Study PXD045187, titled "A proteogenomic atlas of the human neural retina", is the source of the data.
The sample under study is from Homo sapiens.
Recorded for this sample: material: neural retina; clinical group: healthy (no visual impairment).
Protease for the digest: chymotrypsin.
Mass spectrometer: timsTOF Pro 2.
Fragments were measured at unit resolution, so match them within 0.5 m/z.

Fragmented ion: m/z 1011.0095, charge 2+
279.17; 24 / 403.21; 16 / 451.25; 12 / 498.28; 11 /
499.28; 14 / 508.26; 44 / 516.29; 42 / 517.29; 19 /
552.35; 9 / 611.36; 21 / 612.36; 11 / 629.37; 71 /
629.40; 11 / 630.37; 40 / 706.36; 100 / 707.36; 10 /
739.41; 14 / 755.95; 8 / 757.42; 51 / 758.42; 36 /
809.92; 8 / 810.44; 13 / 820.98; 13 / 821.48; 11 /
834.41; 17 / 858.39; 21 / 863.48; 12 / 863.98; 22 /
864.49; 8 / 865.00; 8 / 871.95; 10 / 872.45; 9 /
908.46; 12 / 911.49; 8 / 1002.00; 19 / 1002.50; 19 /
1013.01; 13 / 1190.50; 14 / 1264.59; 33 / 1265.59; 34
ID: SDSLLIQPTSAGSTDRLPY (confidence 0.90)
Modified residues: none
Mass error: -3.4 ppm
Bond coverage: 6 of 18
Source protein: Isoform 4 of Microtubule-associated protein 2 (MAP2, P11137-4)
Species: Homo sapiens
Ions assigned:
279.17: y2
908.46: y8
1264.59: y12
809.92: y15 2+
403.21: b4
516.29: b5
629.37: b6
757.42: b7
871.95: b17 2+
834.41: y7-NH3
498.28: b5-H2O
499.28: b5-NH3
611.36: b6-H2O
739.41: b7-H2O
911.49: b18-H2O 2+
1002.00: p-H2O 2+
517.29: b5 isotope
612.36: b6-H2O isotope